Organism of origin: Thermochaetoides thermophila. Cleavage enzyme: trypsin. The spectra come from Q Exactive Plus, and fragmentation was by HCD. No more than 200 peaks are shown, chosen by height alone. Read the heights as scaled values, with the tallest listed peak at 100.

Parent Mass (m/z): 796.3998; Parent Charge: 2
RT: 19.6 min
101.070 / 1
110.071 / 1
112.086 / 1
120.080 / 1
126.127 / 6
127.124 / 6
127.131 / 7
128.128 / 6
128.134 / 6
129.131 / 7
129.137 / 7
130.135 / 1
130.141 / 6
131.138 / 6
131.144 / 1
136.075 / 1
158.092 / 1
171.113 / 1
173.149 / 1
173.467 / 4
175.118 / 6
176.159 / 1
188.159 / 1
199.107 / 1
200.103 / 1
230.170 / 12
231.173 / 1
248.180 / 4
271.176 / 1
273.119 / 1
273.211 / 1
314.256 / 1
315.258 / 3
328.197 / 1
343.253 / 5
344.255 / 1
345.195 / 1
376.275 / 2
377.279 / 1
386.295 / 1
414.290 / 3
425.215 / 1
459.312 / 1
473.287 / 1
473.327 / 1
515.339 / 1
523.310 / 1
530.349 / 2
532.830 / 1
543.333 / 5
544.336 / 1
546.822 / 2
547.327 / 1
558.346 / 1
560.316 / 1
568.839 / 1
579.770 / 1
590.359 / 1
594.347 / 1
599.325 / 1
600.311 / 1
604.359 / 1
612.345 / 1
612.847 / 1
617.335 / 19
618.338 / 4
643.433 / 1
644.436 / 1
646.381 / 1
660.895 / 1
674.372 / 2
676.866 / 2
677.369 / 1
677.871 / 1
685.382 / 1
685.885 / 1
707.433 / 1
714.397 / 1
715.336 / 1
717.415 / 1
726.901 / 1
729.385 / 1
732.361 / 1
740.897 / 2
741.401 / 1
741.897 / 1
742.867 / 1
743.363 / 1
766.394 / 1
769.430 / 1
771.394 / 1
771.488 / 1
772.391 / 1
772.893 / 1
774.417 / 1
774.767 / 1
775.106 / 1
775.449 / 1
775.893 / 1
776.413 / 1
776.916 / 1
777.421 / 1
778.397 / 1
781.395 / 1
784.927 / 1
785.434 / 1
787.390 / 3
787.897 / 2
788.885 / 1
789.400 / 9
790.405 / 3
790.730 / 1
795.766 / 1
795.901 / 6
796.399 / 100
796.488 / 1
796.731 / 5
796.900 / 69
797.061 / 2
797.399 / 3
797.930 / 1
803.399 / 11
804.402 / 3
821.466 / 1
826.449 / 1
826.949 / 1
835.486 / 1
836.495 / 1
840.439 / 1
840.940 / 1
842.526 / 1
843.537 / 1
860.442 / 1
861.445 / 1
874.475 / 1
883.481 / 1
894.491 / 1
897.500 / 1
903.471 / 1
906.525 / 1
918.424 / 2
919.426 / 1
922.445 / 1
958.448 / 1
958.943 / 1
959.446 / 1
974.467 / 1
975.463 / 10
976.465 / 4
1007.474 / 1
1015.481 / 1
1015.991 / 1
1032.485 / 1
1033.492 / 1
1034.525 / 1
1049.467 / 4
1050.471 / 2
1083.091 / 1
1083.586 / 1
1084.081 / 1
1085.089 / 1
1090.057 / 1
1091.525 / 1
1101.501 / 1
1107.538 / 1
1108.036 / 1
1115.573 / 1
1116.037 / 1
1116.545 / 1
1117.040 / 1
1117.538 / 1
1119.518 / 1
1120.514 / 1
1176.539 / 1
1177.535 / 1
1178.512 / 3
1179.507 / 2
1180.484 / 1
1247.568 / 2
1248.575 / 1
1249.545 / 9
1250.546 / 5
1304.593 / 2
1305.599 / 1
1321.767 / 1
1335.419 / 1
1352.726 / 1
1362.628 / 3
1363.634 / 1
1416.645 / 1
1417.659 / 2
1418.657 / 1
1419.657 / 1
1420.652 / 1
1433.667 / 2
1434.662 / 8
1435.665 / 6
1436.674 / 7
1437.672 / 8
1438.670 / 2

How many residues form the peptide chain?
A total of 14 residues.

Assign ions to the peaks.
175.118: y(1) +R | 473.287: y(5) | 560.316: y(6) +S | 617.335: y(7) +G | 732.361: y(8) +D | 803.399: y(9) +A | 918.424: y(10) +D | 1049.467: y(11) +M | 1178.512: y(12) +E | 1249.545: y(13) +A | 343.253: b(1) +(tmt)-L | 414.290: b(2) +A | 543.333: b(3) +E | 674.372: b(4) +M | 789.400: b(5) +D | 860.442: b(6) +A | 975.463: b(7) +D | 1032.485: b(8) +G | 1119.518: b(9) +S | 1176.539: b(10) +G | 1247.568: b(11) +A | 1304.593: b(12) +G | 158.092: y(1)-NH3 | 271.176: y(2)-NH3 | 328.197: y(3)-NH3 | 599.325: y(7)-H2O | 600.311: y(7)-NH3 | 715.336: y(8)-NH3 | 771.394: b(5)-H2O | 1101.501: b(9)-H2O | 315.258: a(1) | 386.295: a(2) | 515.339: a(3) | 646.381: a(4) | 1091.525: a(9) | 787.390: parent-H2O^2 | 796.399: parent^2 | 171.113: internal GL | 273.119: internal GSGA | 112.086: imm(R-NH3) | 230.170: cleaved tag | 126.127: tag reporter | 127.124: tag reporter | 127.131: tag reporter | 128.128: tag reporter | 128.134: tag reporter | 129.131: tag reporter | 129.137: tag reporter | 130.135: tag reporter | 130.141: tag reporter | 131.138: tag reporter | 131.144: tag reporter | 231.173: cleaved tag iso1 | 344.255: b(1) iso1 | 544.336: b(3) iso1 | 618.338: y(7) iso1 | 787.897: parent-H2O^2 iso1 | 790.405: b(5) iso1 | 796.900: parent^2 iso1 | 797.399: parent^2 iso2 | 804.402: y(9) iso1 | 861.445: b(6) iso1 | 919.426: y(10) iso1 | 976.465: b(7) iso1 | 1033.492: b(8) iso1 | 1050.471: y(11) iso1 | 1120.514: b(9) iso1 | 1177.535: b(10) iso1 | 1179.507: y(12) iso1 | 1248.575: b(11) iso1 | 1250.546: y(13) iso1 | 1305.599: b(12) iso1

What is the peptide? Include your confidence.
(tmt)-LAEMDADGSGAGLR
Probability correct: 0.99

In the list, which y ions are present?
y1, y5, y6, y7, y8, y9, y10, y11, y12 and y13.

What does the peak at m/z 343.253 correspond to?
The peak at m/z 343.253 is assigned to b(1), which represents the first residue (L), charge 1+.

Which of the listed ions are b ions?
b1, b2, b3, b4, b5, b6, b7, b8, b9, b10, b11 and b12.